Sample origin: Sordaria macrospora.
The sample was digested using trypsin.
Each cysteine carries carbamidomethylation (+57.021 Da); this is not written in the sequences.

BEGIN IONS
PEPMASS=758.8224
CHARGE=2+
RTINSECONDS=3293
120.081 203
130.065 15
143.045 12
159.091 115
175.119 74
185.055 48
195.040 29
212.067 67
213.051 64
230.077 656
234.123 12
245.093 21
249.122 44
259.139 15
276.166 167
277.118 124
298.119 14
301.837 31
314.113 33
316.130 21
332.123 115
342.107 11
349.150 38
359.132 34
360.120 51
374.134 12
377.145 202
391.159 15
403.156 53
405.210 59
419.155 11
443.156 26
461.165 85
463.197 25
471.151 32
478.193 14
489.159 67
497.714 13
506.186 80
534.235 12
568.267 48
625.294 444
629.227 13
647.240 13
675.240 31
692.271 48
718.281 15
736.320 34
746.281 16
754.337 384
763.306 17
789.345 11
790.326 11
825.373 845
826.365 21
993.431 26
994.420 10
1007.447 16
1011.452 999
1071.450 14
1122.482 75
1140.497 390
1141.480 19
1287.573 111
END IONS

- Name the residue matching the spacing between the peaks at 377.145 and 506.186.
  gap=129.041; residue=glutamate (E); residue mass=129.043

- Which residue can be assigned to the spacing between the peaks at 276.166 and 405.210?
  The step is 129.044; glutamate (E) has residue mass 129.043 and matches it.

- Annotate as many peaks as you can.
  1011.452 y(8); 825.373 y(7); 230.077 b(2); 625.294 y(5); 1140.497 y(9); 754.337 y(6); 120.081 imm F; 377.145 b(3); 276.166 y(2); 277.118 int FE; 159.091 imm W; 1287.573 y(10); 506.186 b(4); 1122.482 y(9)-H2O; 175.119 y(1); 212.067 b(2)-H2O; 489.159 b(4)-NH3; 213.051 b(2)-NH3; 405.210 y(3); 360.120 b(3)-NH3; 568.267 y(4); 692.271 b(5); 249.122 int FE-CO; 349.150 a(3); 736.320 y(6)-H2O; 359.132 b(3)-H2O; 675.240 b(5)-NH3; 463.197 int FEW; 316.130 int EW; 763.306 b(6); 746.281 b(6)-NH3; 259.139 y(2)-NH3; 391.159 int NFE; 478.193 a(4); 298.119 int EW-H2O; 497.714 y(8)-NH3++; 534.235 int FEWA; 994.420 y(8)-NH3

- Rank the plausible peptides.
  DNFEWAEGYETR
ID confidence: 99%

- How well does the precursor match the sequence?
  Referenced to the computed m/z of 758.8206, the error is +2.4 ppm.